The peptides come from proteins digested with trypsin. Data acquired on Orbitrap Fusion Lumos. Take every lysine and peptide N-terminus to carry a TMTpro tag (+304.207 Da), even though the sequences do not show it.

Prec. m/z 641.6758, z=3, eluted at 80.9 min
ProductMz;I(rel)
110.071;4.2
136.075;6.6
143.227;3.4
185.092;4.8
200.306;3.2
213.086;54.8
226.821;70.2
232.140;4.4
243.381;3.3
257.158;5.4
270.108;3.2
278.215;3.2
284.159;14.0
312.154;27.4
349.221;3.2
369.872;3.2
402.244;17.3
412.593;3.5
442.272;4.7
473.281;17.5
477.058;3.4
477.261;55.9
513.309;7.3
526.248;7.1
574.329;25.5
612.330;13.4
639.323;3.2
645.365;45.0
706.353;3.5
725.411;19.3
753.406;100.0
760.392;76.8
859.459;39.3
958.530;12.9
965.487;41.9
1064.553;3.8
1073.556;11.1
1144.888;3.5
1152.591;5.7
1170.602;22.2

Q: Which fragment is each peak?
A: y2 = 232.140, y4 = 402.244, y5 = 473.281, y6 = 574.329, y7 = 645.365, y8 = 760.392, y9 = 859.459, y10 = 958.530, y11 = 1073.556, y12 = 1170.602, b2 = 477.261, b4 = 753.406, b6 = 965.487, b7 = 1064.553, y12-H2O = 1152.591, a3 = 612.330, a4 = 725.411, internal-PD-CO = 185.092, internal-PD = 213.086, internal-PDV = 312.154, internal-PDVVD = 526.248, imm(Y) = 136.075

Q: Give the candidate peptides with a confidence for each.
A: GDYLPDVVDATAGLGR - high, 99%

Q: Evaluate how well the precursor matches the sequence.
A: Calculated m/z: 641.6763; error: -0.7 ppm.

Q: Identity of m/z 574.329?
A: The annotation at m/z 574.329 is y6, which stands for the last 6 residues (TAGLGR), charge 1+.